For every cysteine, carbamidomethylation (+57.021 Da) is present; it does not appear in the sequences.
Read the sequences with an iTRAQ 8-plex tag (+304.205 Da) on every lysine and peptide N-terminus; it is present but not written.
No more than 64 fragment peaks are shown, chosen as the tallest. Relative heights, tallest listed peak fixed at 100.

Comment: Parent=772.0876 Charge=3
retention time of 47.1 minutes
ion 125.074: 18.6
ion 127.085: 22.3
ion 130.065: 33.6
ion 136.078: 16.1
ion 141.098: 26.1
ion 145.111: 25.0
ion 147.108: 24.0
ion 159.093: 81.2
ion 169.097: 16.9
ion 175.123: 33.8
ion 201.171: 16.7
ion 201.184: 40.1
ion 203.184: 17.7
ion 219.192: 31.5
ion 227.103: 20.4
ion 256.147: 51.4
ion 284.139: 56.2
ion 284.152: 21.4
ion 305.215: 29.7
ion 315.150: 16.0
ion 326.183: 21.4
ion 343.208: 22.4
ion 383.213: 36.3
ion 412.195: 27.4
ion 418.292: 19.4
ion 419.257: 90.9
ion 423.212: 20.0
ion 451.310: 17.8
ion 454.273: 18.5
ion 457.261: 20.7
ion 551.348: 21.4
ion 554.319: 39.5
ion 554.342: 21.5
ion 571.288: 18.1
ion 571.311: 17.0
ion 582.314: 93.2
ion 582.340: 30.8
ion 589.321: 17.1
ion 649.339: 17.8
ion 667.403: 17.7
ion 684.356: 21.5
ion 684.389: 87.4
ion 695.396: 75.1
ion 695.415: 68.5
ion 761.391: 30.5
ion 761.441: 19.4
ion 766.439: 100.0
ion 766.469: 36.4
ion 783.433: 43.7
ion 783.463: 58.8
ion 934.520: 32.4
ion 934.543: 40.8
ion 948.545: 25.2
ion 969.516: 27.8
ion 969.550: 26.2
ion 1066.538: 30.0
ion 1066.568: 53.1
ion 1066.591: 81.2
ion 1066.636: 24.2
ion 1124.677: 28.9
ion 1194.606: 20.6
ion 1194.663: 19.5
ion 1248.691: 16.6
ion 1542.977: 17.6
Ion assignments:
m/z 136.08: imm(Y)
m/z 159.09: imm(W)
m/z 169.10: AP internal
m/z 284.14: PW internal
m/z 326.18: y3-NH3
m/z 343.21: y3
m/z 412.20: PAWG internal
m/z 419.26: b1
m/z 457.26: y4
m/z 554.32: a2
m/z 571.29: y5
m/z 582.31: b2
m/z 589.32: y11-NH3++
m/z 667.40: a3
m/z 684.39: y6
m/z 695.40: b3
m/z 766.44: b4
m/z 783.43: y7
m/z 934.52: b6
m/z 969.52: y8
m/z 1066.57: y9
m/z 1194.61: y11
m/z 1248.69: b9
Leading candidate: NYLAPAWGAPWVINNPAR (0.99)
Modified residues: only the fixed ones
Elemental formula: C102[13C]7H160N29[15N]O26
Calculated mass: 2313.2325 Da
Precursor mass error: +3.6 ppm
Backbone bonds with an ion: 13 of 17
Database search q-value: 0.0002
From protein: BTB domain-containing protein (BTBD17, A0ABI8ABA5)
Position in protein: 315-332
Taxon: Felis catus

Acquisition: The specimen is from Felis catus. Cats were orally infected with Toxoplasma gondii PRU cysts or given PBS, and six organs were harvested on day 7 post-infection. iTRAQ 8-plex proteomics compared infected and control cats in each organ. Sample details: time: 7 days post-infection. The peptides come from proteins digested with trypsin. The instrument was TripleTOF 5600.